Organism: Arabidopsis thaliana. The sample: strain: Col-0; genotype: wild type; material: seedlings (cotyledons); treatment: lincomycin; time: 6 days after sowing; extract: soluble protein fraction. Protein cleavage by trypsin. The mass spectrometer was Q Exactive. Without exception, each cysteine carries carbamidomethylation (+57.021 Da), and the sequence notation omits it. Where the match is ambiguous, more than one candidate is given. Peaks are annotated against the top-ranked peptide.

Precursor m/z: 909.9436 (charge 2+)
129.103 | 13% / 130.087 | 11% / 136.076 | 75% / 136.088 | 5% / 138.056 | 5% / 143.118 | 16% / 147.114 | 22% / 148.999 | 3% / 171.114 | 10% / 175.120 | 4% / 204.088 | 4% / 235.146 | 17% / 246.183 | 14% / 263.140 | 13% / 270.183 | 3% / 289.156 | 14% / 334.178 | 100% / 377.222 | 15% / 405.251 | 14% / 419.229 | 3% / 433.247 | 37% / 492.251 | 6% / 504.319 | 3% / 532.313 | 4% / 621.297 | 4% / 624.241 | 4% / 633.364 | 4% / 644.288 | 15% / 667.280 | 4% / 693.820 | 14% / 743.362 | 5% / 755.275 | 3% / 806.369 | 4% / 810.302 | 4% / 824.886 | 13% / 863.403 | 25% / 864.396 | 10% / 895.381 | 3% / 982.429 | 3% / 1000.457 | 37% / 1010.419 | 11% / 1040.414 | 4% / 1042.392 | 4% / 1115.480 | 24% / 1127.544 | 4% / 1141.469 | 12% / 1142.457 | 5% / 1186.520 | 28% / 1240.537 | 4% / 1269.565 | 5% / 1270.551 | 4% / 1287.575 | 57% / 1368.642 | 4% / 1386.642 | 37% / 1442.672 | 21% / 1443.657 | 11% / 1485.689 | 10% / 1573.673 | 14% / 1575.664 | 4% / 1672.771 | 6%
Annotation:
  147.114 y1 +K
  246.183 y2 +V
  377.222 y3 +M
  492.251 y4 +D
  621.297 y5 +E
  806.369 y7 +NA
  863.403 y8 +G
  1000.457 y9 +H
  1115.480 y10 +D
  1186.520 y11 +A
  1287.575 y12 +T
  644.288 y12++
  1386.642 y13 +V
  693.820 y13++
  1485.689 y14 +V
  743.362 y14++
  824.886 y15++ +Y
  171.114 b2 +GI
  334.178 b3 +Y
  433.247 b4 +V
  532.313 b5 +V
  633.364 b6 +T
  1127.544 b11
  1442.672 b14 +AED
  1573.673 b15 +M
  1672.771 b16 +V
  129.103 y1-H2O
  130.087 y1-NH3
  982.429 y9-H2O
  1269.565 y12-H2O
  1270.551 y12-NH3
  1368.642 y13-H2O
  143.118 a2
  405.251 a4
  504.319 a5
  235.146 YV-CO internal
  263.140 YV internal
  136.076 Imm-Y
Top hit: GIYVVTADHGNAEDMVK, probability 99%
Mods: none
Elemental formula: C78H123N21O27S
Calculated mass: 1817.8618 Da
Mass error: +6.0 ppm
Share of listed intensity explained: 85%
Cleavages seen: 15 of 16
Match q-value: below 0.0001
Measured neutral mass: 1817.873 Da